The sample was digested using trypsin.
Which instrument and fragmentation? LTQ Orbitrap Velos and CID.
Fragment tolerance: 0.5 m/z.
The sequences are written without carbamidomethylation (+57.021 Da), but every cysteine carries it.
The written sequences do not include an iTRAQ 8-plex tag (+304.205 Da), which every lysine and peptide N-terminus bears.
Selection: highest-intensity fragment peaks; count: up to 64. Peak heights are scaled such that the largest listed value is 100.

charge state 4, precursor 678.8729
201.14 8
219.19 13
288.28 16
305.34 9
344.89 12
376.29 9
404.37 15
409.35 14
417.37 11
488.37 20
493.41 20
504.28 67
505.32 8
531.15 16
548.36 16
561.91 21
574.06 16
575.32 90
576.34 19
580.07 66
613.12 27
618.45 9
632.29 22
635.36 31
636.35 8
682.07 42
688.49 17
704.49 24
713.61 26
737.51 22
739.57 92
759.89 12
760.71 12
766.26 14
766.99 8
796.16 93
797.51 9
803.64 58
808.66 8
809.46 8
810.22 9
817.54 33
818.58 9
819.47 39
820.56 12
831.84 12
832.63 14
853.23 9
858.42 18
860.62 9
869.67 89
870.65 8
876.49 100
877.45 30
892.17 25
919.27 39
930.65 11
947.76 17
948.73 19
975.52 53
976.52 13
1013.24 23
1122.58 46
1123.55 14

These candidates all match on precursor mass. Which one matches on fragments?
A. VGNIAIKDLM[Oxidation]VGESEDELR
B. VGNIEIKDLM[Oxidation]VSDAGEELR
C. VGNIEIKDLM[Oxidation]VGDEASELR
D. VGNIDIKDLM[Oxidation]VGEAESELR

VGNIEIKDLM[Oxidation]VGDEASELR, listed as C. Matching the b and y ions to the spectrum gives 11 for A, 23 for B, 27 for C and 10 for D.

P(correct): 99%
Ion assignments: 288.28 is y2 | 417.37 is y3 | 504.28 is y4 | 704.49 is y6 | 819.47 is y7 | 876.49 is y8 | 975.52 is y9 | 488.37 is y9++ | 1122.58 is y10 | 561.91 is y10++ | 618.45 is y11++ | 892.17 is y13++ | 948.73 is y14++ | 1013.24 is y15++ | 404.37 is b1 | 688.49 is b4 | 817.54 is b5 | 930.65 is b6 | 682.07 is b7++ | 739.57 is b8++ | 796.16 is b9++ | 869.67 is b10++ | 919.27 is b11++ | 947.76 is b12++ | 858.42 is y8-H2O | 860.62 is b10-H2O++ | 376.29 is a1 | 575.32 is y5 or b3 | 505.32 is y4 13C | 818.58 is b5 13C | 820.56 is y7 13C | 877.45 is y8 13C | 976.52 is y9 13C | 1123.55 is y10 13C